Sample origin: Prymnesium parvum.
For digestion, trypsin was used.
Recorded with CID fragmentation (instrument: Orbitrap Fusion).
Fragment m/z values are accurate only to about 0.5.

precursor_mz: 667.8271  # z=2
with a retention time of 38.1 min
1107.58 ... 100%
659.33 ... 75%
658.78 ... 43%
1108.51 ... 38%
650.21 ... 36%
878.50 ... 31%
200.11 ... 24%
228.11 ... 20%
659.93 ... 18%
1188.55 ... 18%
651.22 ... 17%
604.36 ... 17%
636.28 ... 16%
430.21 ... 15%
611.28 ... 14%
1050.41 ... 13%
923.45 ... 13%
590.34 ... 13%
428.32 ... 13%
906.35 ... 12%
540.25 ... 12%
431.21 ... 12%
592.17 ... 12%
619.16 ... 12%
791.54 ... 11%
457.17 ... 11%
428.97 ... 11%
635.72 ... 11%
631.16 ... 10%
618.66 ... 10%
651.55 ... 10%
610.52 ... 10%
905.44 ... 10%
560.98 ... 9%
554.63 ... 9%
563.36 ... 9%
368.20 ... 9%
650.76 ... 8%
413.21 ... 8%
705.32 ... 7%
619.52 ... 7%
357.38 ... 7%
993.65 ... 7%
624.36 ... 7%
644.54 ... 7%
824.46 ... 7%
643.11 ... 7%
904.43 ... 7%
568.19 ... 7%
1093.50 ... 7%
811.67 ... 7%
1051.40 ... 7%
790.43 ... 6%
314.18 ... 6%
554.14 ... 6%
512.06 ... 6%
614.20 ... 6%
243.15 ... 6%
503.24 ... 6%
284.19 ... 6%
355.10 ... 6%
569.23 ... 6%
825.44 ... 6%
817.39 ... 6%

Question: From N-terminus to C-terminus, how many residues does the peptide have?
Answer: A total of 14 residues.

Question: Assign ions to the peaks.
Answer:
a2 200.11
b2 228.11
y2-NH3 243.15
b5 457.17
y6 590.34
y13^2 611.28
b7-NH3 614.20
b7 631.16
precursor-H2O^2 658.78
y8 791.54
y9 878.50
y11 1050.41
y11 isotope 1051.40
y12 1107.58
y12 isotope 1108.51
b13 1188.55

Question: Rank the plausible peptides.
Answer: NLGGDSSNATSAIK - 99%

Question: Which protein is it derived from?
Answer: EF-hand domain-containing protein (AB1Y20_002764, A0AB34JBQ6), residues 305 to 318.

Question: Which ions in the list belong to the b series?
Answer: b2, b5, b7 and b13.

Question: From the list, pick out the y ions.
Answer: y6, y8, y9, y11, y12 and y13.

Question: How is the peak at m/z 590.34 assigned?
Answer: The ion y6 accounts for m/z 590.34: the last 6 residues (ATSAIK), charge 1+.